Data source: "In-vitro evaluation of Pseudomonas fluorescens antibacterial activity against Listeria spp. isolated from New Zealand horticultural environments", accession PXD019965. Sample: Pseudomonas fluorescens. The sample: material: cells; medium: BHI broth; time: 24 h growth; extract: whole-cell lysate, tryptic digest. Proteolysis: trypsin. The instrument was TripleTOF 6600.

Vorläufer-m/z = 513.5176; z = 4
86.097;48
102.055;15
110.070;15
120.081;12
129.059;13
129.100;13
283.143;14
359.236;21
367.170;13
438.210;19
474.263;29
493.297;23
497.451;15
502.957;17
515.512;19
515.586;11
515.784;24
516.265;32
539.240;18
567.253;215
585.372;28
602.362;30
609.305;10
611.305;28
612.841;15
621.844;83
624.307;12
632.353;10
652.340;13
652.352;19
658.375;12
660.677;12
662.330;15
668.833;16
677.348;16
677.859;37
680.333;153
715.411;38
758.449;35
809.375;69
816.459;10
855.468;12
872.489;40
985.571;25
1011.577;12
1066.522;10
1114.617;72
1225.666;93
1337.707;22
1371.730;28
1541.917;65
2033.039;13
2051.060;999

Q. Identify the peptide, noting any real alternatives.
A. ASAHAEIEQELNGVKDALR
How sure: near certain

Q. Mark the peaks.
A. 359.236 -> y3 | 474.263 -> y4 | 602.362 -> y5 | 758.449 -> y7 | 872.489 -> y8 | 985.571 -> y9 | 493.297 -> y9^2 | 1114.617 -> y10 | 621.844 -> y11^2 | 1371.730 -> y12 | 660.677 -> y18^3 | 367.170 -> b4 | 438.210 -> b5 | 567.253 -> b6 | 680.333 -> b7 | 809.375 -> b8 | 855.468 -> y8-NH3 | 1225.666 -> y11-NH3 | 612.841 -> y11-H2O^2 | 677.348 -> y12-H2O^2 | 677.859 -> y12-NH3^2 | 662.330 -> b7-H2O | 652.340 -> a7 | 86.097 -> immonium L/I | 102.055 -> immonium E | 110.070 -> immonium H